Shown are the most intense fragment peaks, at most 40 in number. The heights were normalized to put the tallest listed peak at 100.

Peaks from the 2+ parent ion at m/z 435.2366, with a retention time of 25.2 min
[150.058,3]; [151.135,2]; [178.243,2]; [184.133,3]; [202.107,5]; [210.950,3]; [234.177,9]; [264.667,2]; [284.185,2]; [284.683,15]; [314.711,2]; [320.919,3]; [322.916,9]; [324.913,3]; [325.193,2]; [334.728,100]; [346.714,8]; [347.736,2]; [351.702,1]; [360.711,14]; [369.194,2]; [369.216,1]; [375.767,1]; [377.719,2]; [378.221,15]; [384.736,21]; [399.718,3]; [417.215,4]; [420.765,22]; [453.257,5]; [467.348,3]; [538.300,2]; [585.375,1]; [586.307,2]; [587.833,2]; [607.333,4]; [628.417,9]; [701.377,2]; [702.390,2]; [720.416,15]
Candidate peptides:
1) APRQPGLM: confident
Modified residues: none
Monoisotopic mass: 868.4589 Da
Error: -0.3 ppm
Explained intensity: 16%
Measured neutral mass: 868.459 Da
Residues whose order the peaks leave open: R3-Q4, P5-G6
Fragment ions: y1 = 150.06, b7-H2O++ = 351.70, b7++ = 360.71, y7++ = 399.72, y4 = 417.22, b4 = 453.26, b6 = 607.33, y6 = 701.38, b7 = 720.42

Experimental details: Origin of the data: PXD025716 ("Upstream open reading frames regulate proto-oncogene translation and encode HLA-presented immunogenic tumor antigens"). Species: Homo sapiens. Immunopeptidome study searching for HLA class I ligands derived from upstream open reading frames (uORFs) in malignant and benign tissues to find tumor-associated antigens. This deposit holds only benign CD34-enriched hematopoietic progenitor cells from five donors, each measured in 3 to 5 technical replicate injections. Conditions of this sample: material: CD34-enriched hematopoietic progenitor cells from mobilized blood; clinical group: benign (no hematological malignancy); extract: HLA class I peptides (W6/32 immunoaffinity); method: nano-LC-MS/MS, Orbitrap Fusion Lumos, CID, positive. Digestion: none; peptides measured without protease treatment. Frag. method: CID.